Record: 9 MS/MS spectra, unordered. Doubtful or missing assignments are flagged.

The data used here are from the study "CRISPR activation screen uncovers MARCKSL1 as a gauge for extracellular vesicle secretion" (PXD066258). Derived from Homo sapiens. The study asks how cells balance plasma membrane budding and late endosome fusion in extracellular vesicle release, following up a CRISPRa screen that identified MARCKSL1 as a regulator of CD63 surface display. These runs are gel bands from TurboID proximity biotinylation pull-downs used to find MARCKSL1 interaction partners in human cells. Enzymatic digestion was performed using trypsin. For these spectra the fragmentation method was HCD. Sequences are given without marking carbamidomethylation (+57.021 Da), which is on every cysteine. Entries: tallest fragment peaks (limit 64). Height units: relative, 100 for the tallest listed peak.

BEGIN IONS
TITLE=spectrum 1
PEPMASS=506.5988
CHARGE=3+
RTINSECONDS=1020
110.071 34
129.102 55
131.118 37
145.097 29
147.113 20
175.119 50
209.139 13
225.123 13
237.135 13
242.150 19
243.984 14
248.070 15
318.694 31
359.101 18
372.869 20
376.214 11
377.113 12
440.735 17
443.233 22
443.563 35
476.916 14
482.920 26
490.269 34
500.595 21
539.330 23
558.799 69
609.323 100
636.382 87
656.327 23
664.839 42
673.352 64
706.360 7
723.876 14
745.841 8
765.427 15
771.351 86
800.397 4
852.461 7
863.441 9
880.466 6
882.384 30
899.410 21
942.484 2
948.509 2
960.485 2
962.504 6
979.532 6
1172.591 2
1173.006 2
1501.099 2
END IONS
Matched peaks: imm. H (110.071); a2 (145.097); y1 (175.119); int HV-CO (209.139); int HV (237.135); y6²⁺ (376.214); y7²⁺ (440.735); y12³⁺ (482.920); y8²⁺ (490.269); precursor-H2O³⁺ (500.595); y9²⁺ (558.799); y10²⁺ (609.323); y11-NH3²⁺ (664.839); y11²⁺ (673.352); y12²⁺ (723.876); y7-NH3 (863.441); y7 (880.466); y8-NH3 (962.504); y8 (979.532)
Proposed sequence: ATQTHVEAVYSRR
Match confidence: 0.99

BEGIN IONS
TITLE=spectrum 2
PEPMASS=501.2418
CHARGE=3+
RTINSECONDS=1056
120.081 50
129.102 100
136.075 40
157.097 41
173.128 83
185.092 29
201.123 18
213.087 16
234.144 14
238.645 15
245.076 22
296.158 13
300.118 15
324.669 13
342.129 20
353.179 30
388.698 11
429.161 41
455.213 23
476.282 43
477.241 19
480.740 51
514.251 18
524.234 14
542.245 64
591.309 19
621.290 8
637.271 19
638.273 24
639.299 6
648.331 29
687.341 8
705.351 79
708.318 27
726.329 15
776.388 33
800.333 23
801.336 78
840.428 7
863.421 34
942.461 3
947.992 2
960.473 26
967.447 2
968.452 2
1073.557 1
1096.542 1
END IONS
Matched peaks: y1-H2O (129.102); a2 (157.097); b2 (185.092); int PD (213.087); y2 (234.144); y5²⁺ (238.645); int DE (245.076); y6²⁺ (296.158); b3 (300.118); y7²⁺ (324.669); int PDE (342.129); y8²⁺ (353.179); y9²⁺ (388.698); b4 (429.161); int PDEL (455.213); y5 (476.282); y11²⁺ (480.740); a5 (514.251); b5-H2O (524.234); b5 (542.245); y6 (591.309); b6-H2O (621.290); b6 (639.299); y7 (648.331); y8-H2O (687.341); y8 (705.351); b7-H2O (708.318); b7 (726.329); y9 (776.388); y10 (863.421); y11-H2O (942.461); y11 (960.473); y12 (1073.557)
Proposed sequence: SPDELPSAGGDGGKSK
Match confidence: 0.98

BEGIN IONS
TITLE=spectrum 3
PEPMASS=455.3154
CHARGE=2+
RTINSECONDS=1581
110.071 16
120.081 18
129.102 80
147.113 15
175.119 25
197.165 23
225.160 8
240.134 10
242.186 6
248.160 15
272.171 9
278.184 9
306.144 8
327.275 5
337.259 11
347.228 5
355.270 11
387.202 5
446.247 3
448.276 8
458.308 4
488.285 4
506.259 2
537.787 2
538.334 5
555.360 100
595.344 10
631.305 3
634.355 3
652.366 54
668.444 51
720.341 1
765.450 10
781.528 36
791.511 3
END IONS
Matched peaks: y1 (175.119); b2-NH3 (225.160); b2 (242.186); y5²⁺ (278.184); a3 (327.275); b3-H2O (337.259); b3 (355.270); y4 (458.308); y5-NH3 (538.334); y5 (555.360); y6 (668.444); y7 (781.528)
Proposed sequence: KLLPAVLR
Match confidence: 0.99

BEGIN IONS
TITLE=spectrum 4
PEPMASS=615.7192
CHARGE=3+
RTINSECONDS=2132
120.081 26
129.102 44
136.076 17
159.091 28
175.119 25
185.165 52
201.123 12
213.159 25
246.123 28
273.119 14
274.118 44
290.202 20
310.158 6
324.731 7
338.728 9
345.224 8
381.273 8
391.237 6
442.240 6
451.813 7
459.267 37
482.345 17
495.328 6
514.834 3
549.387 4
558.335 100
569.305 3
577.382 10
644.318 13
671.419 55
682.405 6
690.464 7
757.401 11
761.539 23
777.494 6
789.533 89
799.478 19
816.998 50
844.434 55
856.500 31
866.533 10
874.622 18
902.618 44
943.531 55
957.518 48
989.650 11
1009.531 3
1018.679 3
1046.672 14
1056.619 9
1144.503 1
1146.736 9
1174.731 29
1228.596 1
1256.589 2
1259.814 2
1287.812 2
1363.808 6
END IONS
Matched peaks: y1 (175.119); a2 (185.165); int IS (201.123); b2 (213.159); int SGQ (273.119); b5²⁺ (290.202); b6²⁺ (338.728); y3 (345.224); y4-NH3 (442.240); b8²⁺ (451.813); y4 (459.267); b4 (482.345); b9²⁺ (495.328); b10-H2O²⁺ (514.834); y5 (558.335); y6 (671.419); y13²⁺ (682.405); a7 (761.539); b7 (789.533); y7 (799.478); y15²⁺ (816.998); y8 (856.500); y16²⁺ (866.533); a8 (874.622); b8 (902.618); y9 (943.531); b9 (989.650); a10 (1018.679); b10 (1046.672); y10 (1056.619); a11 (1146.736); b11 (1174.731); a12 (1259.814); b12 (1287.812); y13 (1363.808)
Proposed sequence: LVIRPPIISGQIVNLGR
Match confidence: 0.99

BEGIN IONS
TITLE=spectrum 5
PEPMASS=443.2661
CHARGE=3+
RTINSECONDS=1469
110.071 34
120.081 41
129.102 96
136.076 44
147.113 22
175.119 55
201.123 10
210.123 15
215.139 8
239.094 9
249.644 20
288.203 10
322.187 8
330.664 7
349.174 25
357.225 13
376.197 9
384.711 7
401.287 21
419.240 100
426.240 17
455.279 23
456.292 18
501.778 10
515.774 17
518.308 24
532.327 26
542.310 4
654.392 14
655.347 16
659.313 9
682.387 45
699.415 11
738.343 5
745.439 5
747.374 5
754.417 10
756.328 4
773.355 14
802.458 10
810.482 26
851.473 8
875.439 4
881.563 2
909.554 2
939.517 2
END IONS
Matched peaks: imm. F (120.081); y1 (175.119); b2 (201.123); y3²⁺ (210.123); y2 (322.187); b3 (357.225); y3 (419.240); b8²⁺ (455.279); b4 (456.292); y4 (518.308); a6 (654.392); b6 (682.387); b7 (810.482); b8 (909.554)
Proposed sequence: SLRVPEKVPFR
Match confidence: 0.99

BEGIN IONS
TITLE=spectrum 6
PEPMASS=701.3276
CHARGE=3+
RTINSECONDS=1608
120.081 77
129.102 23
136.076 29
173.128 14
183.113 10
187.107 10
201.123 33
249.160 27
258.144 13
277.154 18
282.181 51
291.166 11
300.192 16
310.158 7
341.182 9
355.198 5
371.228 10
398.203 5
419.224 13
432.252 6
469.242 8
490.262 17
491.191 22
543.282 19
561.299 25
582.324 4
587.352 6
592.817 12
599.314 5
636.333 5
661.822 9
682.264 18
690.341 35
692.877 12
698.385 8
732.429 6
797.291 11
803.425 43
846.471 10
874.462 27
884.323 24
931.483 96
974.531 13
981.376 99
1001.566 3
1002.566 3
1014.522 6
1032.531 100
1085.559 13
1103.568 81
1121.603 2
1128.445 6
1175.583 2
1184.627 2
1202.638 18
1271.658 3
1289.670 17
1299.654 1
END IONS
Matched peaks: imm. F (120.081); imm. Y (136.076); a2 (249.160); b2 (277.154); y8²⁺ (491.191); b9²⁺ (561.299); y5 (682.264); b6 (732.429); y6 (797.291); b7 (846.471); y7 (884.323); b8 (974.531); y8 (981.376); b9 (1121.603); y9 (1128.445)
Proposed sequence: YLVKEVNQFPSDSECMR
Match confidence: 0.99

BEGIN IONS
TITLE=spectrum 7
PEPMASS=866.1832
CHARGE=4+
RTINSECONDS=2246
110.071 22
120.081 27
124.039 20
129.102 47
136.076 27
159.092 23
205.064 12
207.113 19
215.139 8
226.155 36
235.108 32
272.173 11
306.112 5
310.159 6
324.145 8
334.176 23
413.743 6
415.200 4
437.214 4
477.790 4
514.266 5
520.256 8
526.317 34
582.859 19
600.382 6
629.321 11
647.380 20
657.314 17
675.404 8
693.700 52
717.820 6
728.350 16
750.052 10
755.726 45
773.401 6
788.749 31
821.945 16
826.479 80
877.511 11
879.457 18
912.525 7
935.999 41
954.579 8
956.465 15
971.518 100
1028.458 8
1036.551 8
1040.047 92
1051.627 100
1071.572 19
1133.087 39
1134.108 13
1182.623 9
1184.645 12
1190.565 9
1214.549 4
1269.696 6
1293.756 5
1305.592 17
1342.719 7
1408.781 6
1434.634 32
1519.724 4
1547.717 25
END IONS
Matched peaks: imm. F (120.081); y1-H2O (129.102); imm. Y (136.076); b2 (205.064); b3 (306.112); y9 (1071.572); y21²⁺ (1134.108); y10 (1184.645); y24²⁺ (1269.696); y12 (1342.719)
Proposed sequence: GM(ox)TSESDSIGLTPGEKSELALSALGGCVFYLKK
Match confidence: 0.60

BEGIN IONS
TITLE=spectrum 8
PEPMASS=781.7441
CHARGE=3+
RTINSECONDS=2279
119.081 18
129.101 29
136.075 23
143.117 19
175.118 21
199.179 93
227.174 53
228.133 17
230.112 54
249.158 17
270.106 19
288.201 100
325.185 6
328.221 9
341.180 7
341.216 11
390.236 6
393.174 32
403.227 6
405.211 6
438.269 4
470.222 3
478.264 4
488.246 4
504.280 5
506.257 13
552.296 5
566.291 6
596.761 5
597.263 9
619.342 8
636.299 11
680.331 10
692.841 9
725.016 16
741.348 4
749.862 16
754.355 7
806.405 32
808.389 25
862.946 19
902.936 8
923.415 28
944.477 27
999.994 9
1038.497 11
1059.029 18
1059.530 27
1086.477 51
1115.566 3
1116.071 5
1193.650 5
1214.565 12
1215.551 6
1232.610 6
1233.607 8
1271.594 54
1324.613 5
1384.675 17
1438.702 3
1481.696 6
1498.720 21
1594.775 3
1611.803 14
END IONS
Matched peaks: imm. Y (136.075); y1 (175.118); a2 (199.179); b2 (227.174); int LN (228.133); int TQ (230.112); y2 (288.201); b3 (328.221); int ILN (341.216); int YIL (390.236); int TQY (393.174); y3 (403.227); int QYI (405.211); b4-H2O (438.269); int YILN (504.280); int LTQY (506.257); y4 (566.291); b5 (619.342); y10²⁺ (636.299); y5 (680.331); y11²⁺ (692.841); y12-NH3²⁺ (741.348); y12²⁺ (749.862); y13²⁺ (806.405); y6 (808.389); y14²⁺ (862.946); y7 (923.415); y15²⁺ (944.477); y16-NH3²⁺ (999.994); y17²⁺ (1059.029); y17²⁺ 13C (1059.530); y8 (1086.477); y18²⁺ (1115.566); y18²⁺ 13C (1116.071); y9 (1214.565); y10 (1271.594); y11 (1384.675); y12-NH3 (1481.696); y12 (1498.720); y13-NH3 (1594.775); y13 (1611.803)
Proposed sequence: LLTQYILNLGKYDQNYDIR
Match confidence: 0.99

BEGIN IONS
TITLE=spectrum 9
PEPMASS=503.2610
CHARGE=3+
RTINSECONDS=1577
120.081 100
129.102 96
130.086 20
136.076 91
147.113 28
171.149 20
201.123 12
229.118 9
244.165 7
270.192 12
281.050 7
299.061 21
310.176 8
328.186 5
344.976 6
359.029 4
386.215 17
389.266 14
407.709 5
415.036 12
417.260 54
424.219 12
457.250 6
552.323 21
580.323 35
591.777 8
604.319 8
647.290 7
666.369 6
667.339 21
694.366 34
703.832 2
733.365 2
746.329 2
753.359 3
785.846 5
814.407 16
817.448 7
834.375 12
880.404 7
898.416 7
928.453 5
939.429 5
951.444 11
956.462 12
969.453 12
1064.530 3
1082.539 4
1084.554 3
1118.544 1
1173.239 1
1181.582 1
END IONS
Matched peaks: imm. F (120.081); y1-H2O (129.102); y1-NH3 (130.086); imm. Y (136.076); y1 (147.113); b2 (270.192); y2 (310.176); a3 (389.266); y6²⁺ (407.709); b3 (417.260); y3 (424.219); b4 (580.323); a5 (666.369); y5 (667.339); b5 (694.366); y6 (814.407); y7 (928.453); b7-NH3 (939.429); b7 (956.462); b8 (1084.554); b9-NH3 (1181.582)
Proposed sequence: RLFYNFDKNYK
Match confidence: 0.99